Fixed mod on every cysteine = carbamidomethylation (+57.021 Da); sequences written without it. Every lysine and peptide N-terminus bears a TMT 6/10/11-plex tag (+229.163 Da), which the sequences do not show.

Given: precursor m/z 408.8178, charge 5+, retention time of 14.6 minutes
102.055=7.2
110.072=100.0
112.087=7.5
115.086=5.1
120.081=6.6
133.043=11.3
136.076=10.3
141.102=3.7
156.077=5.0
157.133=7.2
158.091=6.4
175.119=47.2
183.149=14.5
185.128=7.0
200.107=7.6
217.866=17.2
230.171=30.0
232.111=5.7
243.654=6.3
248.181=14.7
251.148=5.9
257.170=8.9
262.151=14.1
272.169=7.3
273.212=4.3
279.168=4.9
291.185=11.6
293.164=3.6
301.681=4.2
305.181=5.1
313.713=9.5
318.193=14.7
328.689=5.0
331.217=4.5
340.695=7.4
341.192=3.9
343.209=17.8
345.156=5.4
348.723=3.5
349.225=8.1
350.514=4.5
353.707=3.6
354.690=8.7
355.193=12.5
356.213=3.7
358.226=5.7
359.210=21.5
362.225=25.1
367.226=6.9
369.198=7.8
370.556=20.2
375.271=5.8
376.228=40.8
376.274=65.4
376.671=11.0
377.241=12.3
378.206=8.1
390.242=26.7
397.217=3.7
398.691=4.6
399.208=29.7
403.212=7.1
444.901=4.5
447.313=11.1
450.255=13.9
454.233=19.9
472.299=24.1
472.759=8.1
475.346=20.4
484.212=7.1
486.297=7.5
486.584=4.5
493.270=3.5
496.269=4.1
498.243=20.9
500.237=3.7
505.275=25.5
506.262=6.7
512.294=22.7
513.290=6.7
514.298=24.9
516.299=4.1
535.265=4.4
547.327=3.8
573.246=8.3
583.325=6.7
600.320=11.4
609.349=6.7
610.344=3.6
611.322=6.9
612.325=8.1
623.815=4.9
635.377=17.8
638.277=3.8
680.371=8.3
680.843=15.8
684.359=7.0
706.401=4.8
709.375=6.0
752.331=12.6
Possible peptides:
1) ELHPDRDPGNPALHSR (confident, 99%)
Elemental formula: C84[13C]4H139N28[15N]O27; Precursor mass error: +1.3 ppm; Explained intensity: 35%; Bond coverage: 12 of 15; Neutral mass: 2039.053 Da; Residues whose order the peaks leave open: D5-P8
Peaks accounted for: E immonium 102.055, H immonium 110.072, R-NH3 immonium 112.087, y1-NH3 158.091, y1 175.119, y3²⁺ 200.107, intact tag 230.171, y2 262.151, b3²⁺ 305.181, a1 331.217, y6²⁺ 340.695, b4²⁺ 353.707, b1 359.210, b8³⁺ 397.217, y3 399.208, b10³⁺ 454.233, b2 472.299, internal-PDRD 484.212, b11³⁺ 486.584, y4 512.294, y5 583.325, b3 609.349, b9²⁺ 623.815, y6 680.371, b10²⁺ 680.843, b4 706.401

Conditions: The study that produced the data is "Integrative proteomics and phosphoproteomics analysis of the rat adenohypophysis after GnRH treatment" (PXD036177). The sample is from Rattus norvegicus. Recorded for this sample: material: adenohypophysis; multiplexed conditions: negative control and GnRH (gonadorelin) treated. enzyme=trypsin. Measured on Q Exactive HF (HCD).